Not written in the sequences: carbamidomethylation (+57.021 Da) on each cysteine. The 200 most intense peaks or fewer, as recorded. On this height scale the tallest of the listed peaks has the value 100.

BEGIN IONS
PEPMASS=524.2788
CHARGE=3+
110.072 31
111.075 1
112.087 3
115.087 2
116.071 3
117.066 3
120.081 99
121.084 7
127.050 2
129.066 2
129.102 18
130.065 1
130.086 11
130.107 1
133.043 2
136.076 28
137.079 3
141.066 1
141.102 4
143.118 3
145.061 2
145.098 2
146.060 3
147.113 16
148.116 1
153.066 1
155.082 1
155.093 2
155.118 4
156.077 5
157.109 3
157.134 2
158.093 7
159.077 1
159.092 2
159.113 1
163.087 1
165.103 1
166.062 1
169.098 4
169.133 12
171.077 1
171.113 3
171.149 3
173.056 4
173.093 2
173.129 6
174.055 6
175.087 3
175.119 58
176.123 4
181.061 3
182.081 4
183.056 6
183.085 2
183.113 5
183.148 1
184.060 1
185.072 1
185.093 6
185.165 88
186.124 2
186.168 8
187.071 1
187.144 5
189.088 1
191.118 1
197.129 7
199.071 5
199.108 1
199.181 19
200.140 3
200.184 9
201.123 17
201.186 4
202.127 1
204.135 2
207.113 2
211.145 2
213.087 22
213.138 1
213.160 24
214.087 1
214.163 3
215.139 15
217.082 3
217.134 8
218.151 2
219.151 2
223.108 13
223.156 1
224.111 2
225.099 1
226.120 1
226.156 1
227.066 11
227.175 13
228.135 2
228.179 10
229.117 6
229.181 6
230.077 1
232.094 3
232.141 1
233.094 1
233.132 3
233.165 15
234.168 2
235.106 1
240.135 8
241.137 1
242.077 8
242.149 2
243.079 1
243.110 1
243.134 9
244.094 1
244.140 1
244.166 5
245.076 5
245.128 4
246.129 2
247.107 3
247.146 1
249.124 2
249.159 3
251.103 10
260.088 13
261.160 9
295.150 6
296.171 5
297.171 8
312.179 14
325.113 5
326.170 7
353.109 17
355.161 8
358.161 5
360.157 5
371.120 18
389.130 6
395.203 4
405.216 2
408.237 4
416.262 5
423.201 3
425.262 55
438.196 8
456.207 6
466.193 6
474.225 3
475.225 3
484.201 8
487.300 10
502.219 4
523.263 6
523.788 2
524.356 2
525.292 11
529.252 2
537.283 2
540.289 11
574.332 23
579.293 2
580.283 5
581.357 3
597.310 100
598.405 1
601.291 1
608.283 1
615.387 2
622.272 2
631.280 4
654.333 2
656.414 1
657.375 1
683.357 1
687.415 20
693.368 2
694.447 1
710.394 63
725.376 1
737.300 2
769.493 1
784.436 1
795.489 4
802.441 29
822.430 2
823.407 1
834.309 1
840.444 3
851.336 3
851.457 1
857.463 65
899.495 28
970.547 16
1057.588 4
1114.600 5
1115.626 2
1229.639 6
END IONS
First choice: VLEDGSLFIGDIHR
Estimated confidence: almost certain
Close rivals: -
Mods: none; Molecular formula: C70H111N19O22; Share of listed intensity explained: 56%; Cleavages seen: 12 of 13; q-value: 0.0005; Neutral mass: 1569.815 Da; Stretches of unproven order: V1-L2
Assigned peaks: 175.119 y1, 312.179 y2, 425.262 y3, 540.289 y4, 597.310 y5, 710.394 y6, 857.463 y7, 970.547 y8, 1057.588 y9, 1114.600 y10, 1229.639 y11, 213.160 b2, 157.109 y1-H2O, 158.093 y1-NH3, 295.150 y2-NH3, 408.237 y3-NH3, 580.283 y5-NH3, 693.368 y6-NH3, 840.444 y7-NH3, 185.165 a2, 117.066 int GS-CO, 127.050 int GS-H2O, 143.118 int IG-CO, 145.061 int GS, 171.113 int IG, 173.056 int DG, 173.129 int SL-CO, 183.113 int SL-H2O, 201.123 int SL, 215.139 int LE-CO, 217.082 int ED-CO, 227.066 int ED-H2O, 229.117 int DI, 233.165 int LF-CO, 242.077 int DGS-H2O, 243.134 int LE, 245.076 int ED, 260.088 int DGS, 261.160 int LF, 358.161 int LED, 389.130 int EDGS, 405.216 int GSLF, 423.201 int GDIH, 110.072 immonium H, 112.087 immonium R-NH3, 120.081 immonium F, 111.075 immonium H isotope, 121.084 immonium F isotope, 176.123 y1 isotope, 186.168 a2 isotope, 202.127 int SL isotope, 214.163 b2 isotope, 234.168 int LF-CO isotope, 243.079 int DGS-H2O isotope, 244.140 int LE isotope

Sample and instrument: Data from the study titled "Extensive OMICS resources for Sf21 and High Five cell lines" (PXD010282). The study covers Spodoptera frugiperda and Trichoplusia ni. Experimental condition: strain: Sf21; material: cells; extract: tryptic peptides, high pH reversed-phase prefractionated; method: MaxQuant Andromeda peak list, HCD FTMS. Protease used: trypsin. Multiply charged fragments may be listed at their singly charged m/z, since the data were charge-deconvoluted.